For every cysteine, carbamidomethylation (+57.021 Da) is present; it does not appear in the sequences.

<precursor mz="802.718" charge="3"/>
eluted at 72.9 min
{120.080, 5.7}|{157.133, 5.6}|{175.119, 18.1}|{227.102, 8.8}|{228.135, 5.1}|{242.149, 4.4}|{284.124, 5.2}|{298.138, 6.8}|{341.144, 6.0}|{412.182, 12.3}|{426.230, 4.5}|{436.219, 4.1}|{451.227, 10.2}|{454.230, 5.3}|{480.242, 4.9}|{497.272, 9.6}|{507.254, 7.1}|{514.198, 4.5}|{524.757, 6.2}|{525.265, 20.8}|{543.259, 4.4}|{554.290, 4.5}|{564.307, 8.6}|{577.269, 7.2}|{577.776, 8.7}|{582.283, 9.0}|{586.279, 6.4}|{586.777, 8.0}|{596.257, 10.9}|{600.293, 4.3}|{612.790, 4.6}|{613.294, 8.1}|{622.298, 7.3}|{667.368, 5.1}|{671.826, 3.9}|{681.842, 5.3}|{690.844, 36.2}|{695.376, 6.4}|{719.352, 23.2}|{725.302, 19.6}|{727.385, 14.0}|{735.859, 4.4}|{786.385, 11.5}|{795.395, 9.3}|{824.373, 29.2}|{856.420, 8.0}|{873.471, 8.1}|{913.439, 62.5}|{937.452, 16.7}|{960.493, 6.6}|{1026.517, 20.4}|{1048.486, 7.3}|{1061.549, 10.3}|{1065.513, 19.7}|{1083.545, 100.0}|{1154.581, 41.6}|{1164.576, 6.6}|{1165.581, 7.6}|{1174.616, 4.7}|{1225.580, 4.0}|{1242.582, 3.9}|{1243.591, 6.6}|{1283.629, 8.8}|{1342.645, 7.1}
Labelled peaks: y1 = 175.119, y4 = 596.257, y5 = 725.302, y6 = 824.373, y7 = 937.452, y8 = 1065.513, y9 = 1164.576, b2 = 228.135, b10^2+ = 586.279, b11 = 1242.582, y8-17 = 1048.486, b4-17 = 426.230, b10-18^2+ = 577.269, b11-18^2+ = 612.790, imm F = 120.080, b10-18^2+ isotope = 577.776, b10^2+ isotope = 586.777, y9 isotope = 1165.581
Best match: (carb)-ALSKHQDFNSAVQLVENFCR, 30%; or ALSK(carb)HQDFNSAVQLVENFCR, 5%
The fragments leave the site open.

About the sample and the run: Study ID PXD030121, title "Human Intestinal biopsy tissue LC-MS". Biological source: Homo sapiens. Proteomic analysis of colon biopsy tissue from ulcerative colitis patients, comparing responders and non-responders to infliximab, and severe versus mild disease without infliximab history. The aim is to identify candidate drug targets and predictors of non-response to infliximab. Biopsy ground in liquid nitrogen, TCA/acetone precipitation, urea solubilisation, reduction/alkylation, trypsin digestion; EASY-nLC 1200 nanoflow LC, Orbitrap Exploris 480, label-free. Sample details: material: colon biopsy tissue; clinical group: severe ulcerative colitis; treatment: none (no infliximab history). Protein cleavage by trypsin. Instrument and fragmentation method: Orbitrap Exploris 480, HCD.